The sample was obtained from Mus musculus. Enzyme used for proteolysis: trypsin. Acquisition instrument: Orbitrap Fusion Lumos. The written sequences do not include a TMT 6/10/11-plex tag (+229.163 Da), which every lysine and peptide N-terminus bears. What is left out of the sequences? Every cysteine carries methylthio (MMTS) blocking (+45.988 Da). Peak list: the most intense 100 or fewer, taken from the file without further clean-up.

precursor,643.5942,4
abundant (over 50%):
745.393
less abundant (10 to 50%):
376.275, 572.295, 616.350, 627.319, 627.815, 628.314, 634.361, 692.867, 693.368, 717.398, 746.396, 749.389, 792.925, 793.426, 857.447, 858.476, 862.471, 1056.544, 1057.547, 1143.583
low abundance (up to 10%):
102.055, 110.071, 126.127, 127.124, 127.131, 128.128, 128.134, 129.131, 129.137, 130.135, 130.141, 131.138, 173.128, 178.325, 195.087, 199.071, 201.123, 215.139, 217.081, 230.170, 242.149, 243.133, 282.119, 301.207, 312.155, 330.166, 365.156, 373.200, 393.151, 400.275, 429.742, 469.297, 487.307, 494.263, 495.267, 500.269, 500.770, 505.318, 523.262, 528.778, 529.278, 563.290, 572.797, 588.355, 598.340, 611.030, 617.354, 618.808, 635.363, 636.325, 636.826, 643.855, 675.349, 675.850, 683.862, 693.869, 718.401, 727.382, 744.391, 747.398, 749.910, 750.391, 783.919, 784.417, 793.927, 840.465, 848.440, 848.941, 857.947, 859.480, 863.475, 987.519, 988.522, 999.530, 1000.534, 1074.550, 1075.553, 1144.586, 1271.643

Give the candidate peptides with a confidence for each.
AVSEEIESILQSGHLDEEK, 0.99

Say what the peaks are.
b5 = 745.393; b4 = 616.350; y10^2 = 692.867; y4 = 749.389; b5 13C = 746.396; y7 = 1056.544; y5 = 862.471; y10^2 13C = 693.368; b6 = 858.476; y9-NH3^2 = 627.815; y12^2 = 792.925; y8^2 = 572.295; y9-H2O^2 = 627.319; y3 = 634.361; y12^2 13C = 793.426; y7 13C = 1057.547; y1 = 376.275; y8 = 1143.583; a5 = 717.398; y9-NH3^2 13C = 628.314; y13^2 = 857.447; y6^2 = 500.269; b2 = 400.275; y2 = 505.318; y9^2 = 636.325; b8 = 1074.550; b3 = 487.307; immonium E = 102.055; b7 = 987.519; y13^2 13C = 857.947; y7^2 = 528.778; b6 13C = 859.480; intact tag = 230.170; y8^2 13C = 572.797; y5 13C = 863.475; y4 13C = 750.391; internal IES-H2O = 312.155; b4 13C = 617.354; y6 = 999.530; y8 13C = 1144.586; y9^2 13C = 636.826; internal SE-H2O = 199.071; internal SI-CO = 173.128; y13-H2O^2 = 848.440; internal SGH = 282.119; y13-H2O^2 13C = 848.941; y6^2 13C = 500.770; internal LQ = 242.149; reporter = 128.128; b8 13C = 1075.553; y10^2 13C2 = 693.869; internal EI = 243.133; immonium H = 110.071; b3-H2O = 469.297; a4 = 588.355; internal SI = 201.123; reporter = 130.141; y12-NH3^2 = 784.417; reporter = 129.137; b1 = 301.207; reporter = 129.131; reporter = 127.131; reporter = 126.127; b7 13C = 988.522; b5-H2O = 727.382; y3 13C = 635.363; a5 13C = 718.401; reporter = 127.124; b5 13C2 = 747.398; y7^2 13C = 529.278; internal GH = 195.087; internal IES = 330.166; y10-H2O^2 = 683.862; y8-H2O^2 = 563.290; internal SE = 217.081; reporter = 131.138; y12^2 13C2 = 793.927; b4-H2O = 598.340; y6 13C = 1000.534; y9 = 1271.643; reporter = 130.135; reporter = 128.134; y12-H2O^2 = 783.919; internal EI-CO = 215.139; b6-H2O = 840.465

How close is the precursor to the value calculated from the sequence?
With a calculated m/z of 643.5943, the error comes to -0.2 ppm.